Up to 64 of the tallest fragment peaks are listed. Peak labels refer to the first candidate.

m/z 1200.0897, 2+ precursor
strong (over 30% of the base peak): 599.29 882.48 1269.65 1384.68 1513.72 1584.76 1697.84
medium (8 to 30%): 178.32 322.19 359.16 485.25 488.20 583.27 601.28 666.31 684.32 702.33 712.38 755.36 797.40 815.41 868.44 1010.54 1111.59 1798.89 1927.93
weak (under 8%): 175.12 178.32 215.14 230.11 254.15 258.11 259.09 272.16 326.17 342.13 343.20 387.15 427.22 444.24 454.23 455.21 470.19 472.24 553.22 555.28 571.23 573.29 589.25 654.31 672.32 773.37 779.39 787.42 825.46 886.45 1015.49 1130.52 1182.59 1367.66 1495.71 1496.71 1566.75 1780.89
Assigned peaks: y1 175.12, y2 322.19, y3 485.25, y4 599.29, y5 712.38, y6 825.46, y7 882.48, y8 1010.54, y9 1111.59, y11 1269.65, y12 1384.68, y13 1513.72, y14 1584.76, y15 1697.84, y16 1798.89, y17 1927.93, b2 215.14, b3 272.16, b4 343.20, b5 472.24, b6 601.28, b7 702.33, b8 815.41, b9 886.45, b10 1015.49, b11 1130.52, y12-17 1367.66, y13-18 1495.71, y13-17 1496.71, y14-18 1566.75, y16-18 1780.89, b3-18 254.15, b5-18 454.23, b6-18 583.27, b7-18 684.32, b8-18 797.40, b9-18 868.44, a5 444.24, a6 573.29, a8 787.42, internal TQ 230.11, internal GAE 258.11, internal EE 259.09, internal TGAE 359.16, internal GAEE 387.15
Best hit: LTGAEETLAEDASTQGLINYFR [confident]
Modified residues: none
Calculated mass: 2398.1652 Da
Precursor error: -0.2 ppm
Explained intensity: 86%
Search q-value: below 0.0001
Residues whose order the peaks leave open: L1-T2, A12-S13

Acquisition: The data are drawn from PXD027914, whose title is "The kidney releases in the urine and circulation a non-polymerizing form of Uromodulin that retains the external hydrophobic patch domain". Conditions of this sample: organism: Homo sapiens; method: Orbitrap Fusion Lumos, trypsin digest, EThcD. Protein cleavage by trypsin. Fragmentation | HCD.